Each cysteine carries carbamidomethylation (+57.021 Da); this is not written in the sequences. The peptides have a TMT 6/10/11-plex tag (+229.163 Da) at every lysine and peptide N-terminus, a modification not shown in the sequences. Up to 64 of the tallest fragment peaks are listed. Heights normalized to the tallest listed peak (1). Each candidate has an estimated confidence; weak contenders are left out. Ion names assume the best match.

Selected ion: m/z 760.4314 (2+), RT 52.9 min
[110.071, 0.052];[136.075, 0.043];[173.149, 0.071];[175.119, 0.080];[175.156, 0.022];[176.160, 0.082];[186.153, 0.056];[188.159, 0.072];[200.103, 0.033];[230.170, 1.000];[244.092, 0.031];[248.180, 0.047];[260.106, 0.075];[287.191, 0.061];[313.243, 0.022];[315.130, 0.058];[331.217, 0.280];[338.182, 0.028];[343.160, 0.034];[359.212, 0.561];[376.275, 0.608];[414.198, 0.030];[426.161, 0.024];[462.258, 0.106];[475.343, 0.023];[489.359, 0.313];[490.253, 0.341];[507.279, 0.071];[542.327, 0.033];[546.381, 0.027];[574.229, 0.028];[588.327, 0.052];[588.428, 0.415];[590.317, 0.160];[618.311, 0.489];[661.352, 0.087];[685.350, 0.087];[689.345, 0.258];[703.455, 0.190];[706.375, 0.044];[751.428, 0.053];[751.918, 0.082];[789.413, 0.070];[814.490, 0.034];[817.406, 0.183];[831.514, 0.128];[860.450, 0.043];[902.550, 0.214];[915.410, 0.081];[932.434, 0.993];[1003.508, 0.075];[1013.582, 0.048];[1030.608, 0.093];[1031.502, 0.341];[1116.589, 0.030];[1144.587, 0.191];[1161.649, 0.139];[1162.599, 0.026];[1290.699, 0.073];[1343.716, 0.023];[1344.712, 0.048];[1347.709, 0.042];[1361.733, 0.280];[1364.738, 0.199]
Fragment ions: 200.103 -> int(QA); 230.170 -> cleaved tag; 244.092 -> int(QD); 260.106 -> int(MQ); 315.130 -> int(AQD); 331.217 -> a1; 343.160 -> int(QDV); 359.212 -> b1; 376.275 -> y1; 414.198 -> int(AQDV); 462.258 -> a2; 489.359 -> y2; 490.253 -> b2; 588.428 -> y3; 590.317 -> a3; 618.311 -> b3; 661.352 -> a4; 689.345 -> b4; 703.455 -> y4; 751.428 -> parent-H2O^2; 751.918 -> parent-NH3^2; 789.413 -> a5; 814.490 -> y5-NH3; 817.406 -> b5; 831.514 -> y5; 902.550 -> y6; 915.410 -> b6-NH3; 932.434 -> b6; 1003.508 -> a7; 1013.582 -> y7-NH3; 1030.608 -> y7; 1031.502 -> b7; 1116.589 -> a8; 1144.587 -> b8; 1161.649 -> y8
Top hit: EMQAQDVIK
How sure: very strong, 99%
Modifications: only the fixed ones; Molecular formula: C60[13C]8H116N14[15N]2O20S; Cleavages seen: 8 of 8; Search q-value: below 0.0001; Source protein: Myosin heavy chain-like, isoform B (Mhcl, Q8INC3); Protein's organism: Drosophila melanogaster; Observed mass: 1518.848 Da; Order taken from the database: none

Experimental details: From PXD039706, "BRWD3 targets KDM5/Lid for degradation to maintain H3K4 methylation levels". The sample was prepared from Drosophila melanogaster. Experimental condition: material: embryos; time: 18-24 h after egg laying; extract: anti-HA immunoprecipitation; mixed conditions: BRWD3-HA IP and Oregon-R control IP, 3 replicates each. Digestion protease: trypsin. Fragmentation by HCD; spectra measured on Orbitrap Fusion.